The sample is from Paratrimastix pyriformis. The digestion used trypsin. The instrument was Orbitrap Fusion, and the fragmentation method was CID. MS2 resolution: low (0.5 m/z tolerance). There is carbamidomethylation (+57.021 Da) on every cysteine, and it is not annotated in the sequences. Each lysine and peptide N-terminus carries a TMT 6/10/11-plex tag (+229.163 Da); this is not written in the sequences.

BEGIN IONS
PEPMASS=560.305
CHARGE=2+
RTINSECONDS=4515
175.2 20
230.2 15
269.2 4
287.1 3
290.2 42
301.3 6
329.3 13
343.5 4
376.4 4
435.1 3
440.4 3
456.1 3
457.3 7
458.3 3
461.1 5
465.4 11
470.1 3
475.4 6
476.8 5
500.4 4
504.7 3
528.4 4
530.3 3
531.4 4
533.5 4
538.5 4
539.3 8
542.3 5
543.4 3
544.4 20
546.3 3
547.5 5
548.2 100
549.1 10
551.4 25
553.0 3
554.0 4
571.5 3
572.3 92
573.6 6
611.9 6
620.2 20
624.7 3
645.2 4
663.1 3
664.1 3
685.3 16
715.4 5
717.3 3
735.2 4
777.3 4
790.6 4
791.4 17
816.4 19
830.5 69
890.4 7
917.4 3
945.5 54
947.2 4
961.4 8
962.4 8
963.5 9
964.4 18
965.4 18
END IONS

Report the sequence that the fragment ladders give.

Converting the precursor at m/z 560.305 (2+) to neutral mass gives 1118.595 Da.

From a start of water plus a proton (19.018), the y ions read from the C-terminal end:
y1 175.2: +156.2 = R
y3 435.1: +259.9 = maybe E + M, or F + L/I, or L/I + M(+15.99), or P + Y; order not shown
y4 548.2: +113.1 = L/I
y6 791.4: +243.2 = maybe D + Q, or E + N, or G + W, or R + S; order not shown
Going from the last y ion to the whole peptide (MH+): 328.2 = V with the terminal +229.16

Here is the b series, read from the N-terminus and starting from a proton (1.007):
b1 329.3: +328.3 = V with the terminal +229.16
b2 457.3: +128.0 = Q
b3 572.3: +115.0 = D
b4 685.3: +113.0 = L/I
b5 816.4: +131.1 = M
b6 945.5: +129.1 = E
Between the last b ion and the whole peptide (MH+ - H2O): 156.1 = R

Match = VQDLMER, mass (calc.) = 1118.596 Da. The masses do not tell L from I, so that choice is not read from the ladders.

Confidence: 99%
Identified fragments:
ion	m/z
y1+	175.2
y2-NH3+	287.1
a1+	301.3
b1+	329.3
y3+	435.1
b2-NH3+	440.4
b2+	457.3
b2+ isotope	458.3
y4-H2O+	530.3
a3+	544.4
y4+	548.2
y4+ isotope	549.1
p-H2O++	551.4
b3+	572.3
y5-H2O+	645.2
b4+	685.3
y6+	791.4
b5+	816.4
a6+	917.4
b6+	945.5